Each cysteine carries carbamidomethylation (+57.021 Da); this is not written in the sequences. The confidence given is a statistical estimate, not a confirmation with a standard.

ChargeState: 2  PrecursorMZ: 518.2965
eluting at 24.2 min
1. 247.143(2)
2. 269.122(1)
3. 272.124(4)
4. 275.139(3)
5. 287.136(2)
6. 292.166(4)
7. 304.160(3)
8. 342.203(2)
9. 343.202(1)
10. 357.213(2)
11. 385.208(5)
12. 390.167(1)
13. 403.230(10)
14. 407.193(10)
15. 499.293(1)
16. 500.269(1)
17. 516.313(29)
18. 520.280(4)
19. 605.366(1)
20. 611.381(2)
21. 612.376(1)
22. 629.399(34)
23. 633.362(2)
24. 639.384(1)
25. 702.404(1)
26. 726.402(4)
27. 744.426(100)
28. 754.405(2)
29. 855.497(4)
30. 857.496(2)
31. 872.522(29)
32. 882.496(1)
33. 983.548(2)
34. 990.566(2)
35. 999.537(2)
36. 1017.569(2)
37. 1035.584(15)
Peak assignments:
304.160 y2 +ER
403.230 y3 +V
516.313 y4 +L
629.399 y5 +I
744.426 y6 +D
872.522 y7 +K
292.166 b2 +YK
407.193 b3 +D
520.280 b4 +I
633.362 b5 +L
287.136 y2-NH3
499.293 y4-NH3
612.376 y5-NH3
855.497 y7-NH3
275.139 b2-NH3
390.167 b3-NH3
605.366 a5
1035.584 precursor
342.203 internal-DIL
357.213 internal-KDI
Top hit: YKDILVER
Confidence: firm
Chemical formula: C47H78N12O14
Precursor error: +2.3 ppm
Share of listed intensity explained: 88%
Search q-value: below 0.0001
Protein match: N-succinylglutamate 5-semialdehyde dehydrogenase 2 (astD2, Q9A7W2)
Position in protein: 70-77
Precursor neutral mass: 1034.578 Da

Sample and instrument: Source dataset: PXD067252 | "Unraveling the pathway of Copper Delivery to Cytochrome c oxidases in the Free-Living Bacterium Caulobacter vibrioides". The sample under study is from Caulobacter vibrioides NA1000. Conditions of this sample: strain: NA1000; material: whole cells. Enzymatic digestion was performed using trypsin. Instrument | timsTOF Pro.